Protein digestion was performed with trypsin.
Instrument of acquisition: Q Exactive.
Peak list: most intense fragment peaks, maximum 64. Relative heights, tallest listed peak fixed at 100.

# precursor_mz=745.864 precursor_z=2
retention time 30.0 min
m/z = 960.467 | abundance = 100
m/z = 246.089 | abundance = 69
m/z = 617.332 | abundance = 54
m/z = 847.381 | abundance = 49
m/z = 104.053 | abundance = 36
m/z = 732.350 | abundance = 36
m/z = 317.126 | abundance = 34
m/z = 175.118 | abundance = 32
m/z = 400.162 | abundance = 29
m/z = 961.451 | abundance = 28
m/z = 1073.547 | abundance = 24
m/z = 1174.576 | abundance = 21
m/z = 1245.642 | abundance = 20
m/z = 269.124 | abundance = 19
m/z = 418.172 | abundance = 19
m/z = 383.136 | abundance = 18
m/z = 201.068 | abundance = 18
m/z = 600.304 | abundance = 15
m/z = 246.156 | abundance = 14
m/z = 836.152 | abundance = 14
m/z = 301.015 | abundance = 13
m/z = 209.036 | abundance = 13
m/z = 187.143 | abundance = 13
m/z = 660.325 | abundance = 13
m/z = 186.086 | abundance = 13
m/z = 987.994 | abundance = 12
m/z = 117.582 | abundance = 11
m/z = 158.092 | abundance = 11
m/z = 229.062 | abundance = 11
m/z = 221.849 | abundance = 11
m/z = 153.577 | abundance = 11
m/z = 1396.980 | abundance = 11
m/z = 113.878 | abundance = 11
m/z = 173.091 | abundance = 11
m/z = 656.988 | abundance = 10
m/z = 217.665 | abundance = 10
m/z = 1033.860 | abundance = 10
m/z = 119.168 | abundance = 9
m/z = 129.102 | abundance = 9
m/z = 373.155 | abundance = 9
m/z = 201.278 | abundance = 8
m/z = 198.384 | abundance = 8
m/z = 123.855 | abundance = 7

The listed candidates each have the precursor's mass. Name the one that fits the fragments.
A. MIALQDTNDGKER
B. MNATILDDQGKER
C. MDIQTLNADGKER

B: MNATILDDQGKER.

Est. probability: 0.99
Annotated peaks:
- 175.12: y1
- 617.33: y5
- 732.35: y6
- 847.38: y7
- 960.47: y8
- 1073.55: y9
- 1245.64: y11
- 246.09: b2
- 317.13: b3
- 418.17: b4
- 158.09: y1-NH3
- 600.30: y5-NH3
- 229.06: b2-NH3
- 400.16: b4-H2O
- 173.09: AT internal
- 186.09: NA internal
- 104.05: imm. M